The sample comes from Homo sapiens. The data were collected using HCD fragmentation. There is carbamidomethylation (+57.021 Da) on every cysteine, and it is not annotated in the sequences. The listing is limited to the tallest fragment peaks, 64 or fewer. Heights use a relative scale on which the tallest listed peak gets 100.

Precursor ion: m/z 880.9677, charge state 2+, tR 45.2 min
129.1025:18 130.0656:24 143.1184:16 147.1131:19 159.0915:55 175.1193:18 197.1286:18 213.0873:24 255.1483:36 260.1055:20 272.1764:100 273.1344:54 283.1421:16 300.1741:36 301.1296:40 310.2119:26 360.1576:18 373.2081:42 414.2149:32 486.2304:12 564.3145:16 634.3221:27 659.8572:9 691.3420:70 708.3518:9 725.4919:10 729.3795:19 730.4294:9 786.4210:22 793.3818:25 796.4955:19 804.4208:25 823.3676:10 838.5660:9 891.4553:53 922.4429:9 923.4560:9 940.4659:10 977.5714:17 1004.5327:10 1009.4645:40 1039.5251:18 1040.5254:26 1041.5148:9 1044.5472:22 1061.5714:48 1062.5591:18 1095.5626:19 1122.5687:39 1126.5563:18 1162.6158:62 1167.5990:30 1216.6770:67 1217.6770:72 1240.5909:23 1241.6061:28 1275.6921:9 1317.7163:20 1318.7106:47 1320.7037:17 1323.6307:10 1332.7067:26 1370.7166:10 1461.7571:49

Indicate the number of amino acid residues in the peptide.
16 amino acid residues.

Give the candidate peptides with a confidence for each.
WIEGLTGLSIGPDFQK
Reliability: 99%
Could also be: none

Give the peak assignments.
129.1025 y1-H2O, 147.1131 y1, 159.0915 Imm-W, 272.1764 a2, 300.1741 b2, 360.1576 internal-PDF, 486.2304 b4, 634.3221 y5, 691.3420 y6, 786.4210 y7-H2O, 804.4208 y7, 891.4553 y8, 1004.5327 y9, 1044.5472 y10-NH3, 1061.5714 y10, 1162.6158 y11, 1275.6921 y12, 1332.7067 y13, 1461.7571 y14

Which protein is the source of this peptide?
Calponin-2 (CNN2, Q99439), residues 37 to 52.

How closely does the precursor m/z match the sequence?
The mass error is +3.6 ppm, as the calculated m/z is 880.9645.

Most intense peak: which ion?
m/z 272.1764: a2, the first 2 residues (WI), charge 1+, minus CO.

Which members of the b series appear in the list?
b2 and b4.